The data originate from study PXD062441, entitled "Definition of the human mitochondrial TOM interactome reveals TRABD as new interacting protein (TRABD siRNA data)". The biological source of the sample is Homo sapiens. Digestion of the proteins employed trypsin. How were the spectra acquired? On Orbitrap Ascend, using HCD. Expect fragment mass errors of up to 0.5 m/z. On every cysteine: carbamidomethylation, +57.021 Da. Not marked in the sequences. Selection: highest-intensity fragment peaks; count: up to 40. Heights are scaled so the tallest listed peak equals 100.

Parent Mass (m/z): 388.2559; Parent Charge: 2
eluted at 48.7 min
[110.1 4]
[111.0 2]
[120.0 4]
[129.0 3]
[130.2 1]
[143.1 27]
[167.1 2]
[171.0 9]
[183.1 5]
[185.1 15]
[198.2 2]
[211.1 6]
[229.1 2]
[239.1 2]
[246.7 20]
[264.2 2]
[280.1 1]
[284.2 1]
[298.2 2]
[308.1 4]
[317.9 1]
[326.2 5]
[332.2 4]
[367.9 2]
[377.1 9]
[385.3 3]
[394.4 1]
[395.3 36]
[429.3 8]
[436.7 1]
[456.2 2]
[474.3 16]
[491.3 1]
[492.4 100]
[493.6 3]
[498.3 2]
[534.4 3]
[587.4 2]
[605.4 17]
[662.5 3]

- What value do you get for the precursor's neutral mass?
  It comes to 774.497 Da, via (m/z − 1.00728) × 2.

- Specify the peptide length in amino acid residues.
  Residues: 7.

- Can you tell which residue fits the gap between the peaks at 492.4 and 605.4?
  It works out to 113.0, which fits leucine or isoleucine (L/I) (residue mass 113.1).

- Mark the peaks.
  [(185.1, "y1+ +R(+10.01)"), (395.3, "y3+ +PL"), (492.4, "y4+ +P"), (246.7, "y4++"), (605.4, "y5+ +L"), (171.0, "b2+ +GL"), (167.1, "y1-H2O+"), (377.1, "y3-H2O+"), (474.3, "y4-H2O+"), (143.1, "a2+")]

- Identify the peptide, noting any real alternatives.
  {"GLLPPLR(+10.01)": "strong"}

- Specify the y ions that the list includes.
  y1, y3, y4 and y5.

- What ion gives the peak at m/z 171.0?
  The ion b2+ accounts for m/z 171.0: the first 2 residues (GL), charge 1+.